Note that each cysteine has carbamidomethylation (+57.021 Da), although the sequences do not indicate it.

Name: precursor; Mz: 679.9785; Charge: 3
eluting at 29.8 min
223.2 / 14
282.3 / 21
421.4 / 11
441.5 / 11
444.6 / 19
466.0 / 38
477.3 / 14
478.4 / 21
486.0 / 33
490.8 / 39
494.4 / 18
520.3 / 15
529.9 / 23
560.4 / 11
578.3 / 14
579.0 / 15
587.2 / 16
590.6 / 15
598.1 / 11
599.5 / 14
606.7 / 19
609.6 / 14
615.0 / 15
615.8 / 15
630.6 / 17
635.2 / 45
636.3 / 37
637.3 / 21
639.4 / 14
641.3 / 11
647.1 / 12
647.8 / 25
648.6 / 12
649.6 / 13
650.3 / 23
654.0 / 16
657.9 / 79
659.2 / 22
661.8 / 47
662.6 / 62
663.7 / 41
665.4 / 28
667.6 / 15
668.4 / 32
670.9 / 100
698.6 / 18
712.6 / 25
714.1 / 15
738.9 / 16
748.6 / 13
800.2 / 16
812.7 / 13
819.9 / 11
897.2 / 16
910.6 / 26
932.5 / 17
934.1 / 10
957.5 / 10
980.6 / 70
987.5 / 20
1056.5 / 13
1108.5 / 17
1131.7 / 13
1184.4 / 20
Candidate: QQNQGGVAM[Oxidation]GAPAFQGGM[Oxidation]TR (90%)
Chemical formula: C82H132N28O29S2; Monoisotopic mass: 2036.9156 Da; Error: -1.0 ppm; Explained intensity: 22%; Bond coverage: 7 of 19; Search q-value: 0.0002; Stretches of unproven order: Q1-V7, A8-M9, A13-F14, Q15-T19
Assignments: [(466.0, "b9²⁺"), (490.8, "y9²⁺"), (494.4, "b10²⁺"), (520.3, "y5-NH3"), (529.9, "b11²⁺"), (578.3, "b12²⁺"), (665.4, "y6"), (712.6, "b7"), (932.5, "b19²⁺"), (980.6, "y9"), (987.5, "b10"), (1108.5, "y11")]

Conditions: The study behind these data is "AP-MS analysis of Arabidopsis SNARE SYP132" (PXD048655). Sample: Arabidopsis thaliana. Sample details: material: plasma membrane fraction, GFP-trap co-immunoprecipitate. The proteins had been digested by trypsin. The fragmentation method was CID, and the measurements were made on LTQ Orbitrap Elite. The fragment scans are low resolution (about ±0.5 m/z).